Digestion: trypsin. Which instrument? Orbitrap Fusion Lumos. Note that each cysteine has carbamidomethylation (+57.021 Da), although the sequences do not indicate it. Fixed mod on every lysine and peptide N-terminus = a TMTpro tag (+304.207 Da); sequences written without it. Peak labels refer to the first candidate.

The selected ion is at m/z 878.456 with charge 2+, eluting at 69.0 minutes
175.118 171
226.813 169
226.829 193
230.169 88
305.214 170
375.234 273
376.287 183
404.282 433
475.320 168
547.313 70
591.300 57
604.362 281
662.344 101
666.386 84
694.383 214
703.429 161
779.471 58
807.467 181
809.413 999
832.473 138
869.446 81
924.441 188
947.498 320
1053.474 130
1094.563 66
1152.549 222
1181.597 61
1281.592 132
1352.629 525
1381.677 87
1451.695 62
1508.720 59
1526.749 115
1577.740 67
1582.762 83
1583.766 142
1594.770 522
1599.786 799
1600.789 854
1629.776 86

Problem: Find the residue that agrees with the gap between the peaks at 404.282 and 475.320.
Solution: Gap 71.038: alanine (A), residue mass 71.037.

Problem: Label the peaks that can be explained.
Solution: 175.118 [y1], 375.234 [y3], 662.344 [y6], 809.413 [y7], 924.441 [y8], 1053.474 [y9], 1152.549 [y10], 1281.592 [y11], 1352.629 [y12], 404.282 [b1], 475.320 [b2], 604.362 [b3], 703.429 [b4], 832.473 [b5], 947.498 [b6], 1094.563 [b7], 1181.597 [b8], 1381.677 [b10], 376.287 [a1], 869.446 [p-18(2+)], 305.214 [cleaved tag]

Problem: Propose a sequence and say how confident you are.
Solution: VAEVEDFSAESIR
Posterior probability: 99%
Competing matches: nothing close

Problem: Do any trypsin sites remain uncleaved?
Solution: Count: 0.

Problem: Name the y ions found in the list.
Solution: y1, y3, y6, y7, y8, y9, y10, y11 and y12.

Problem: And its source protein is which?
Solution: PilZ domain-containing protein (Bd3100, Q6MIQ1), residues 139 to 151.

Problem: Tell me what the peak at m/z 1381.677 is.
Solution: m/z 1381.677 corresponds to b10, i.e. the first 10 residues (VAEVEDFSAE), charge 1+.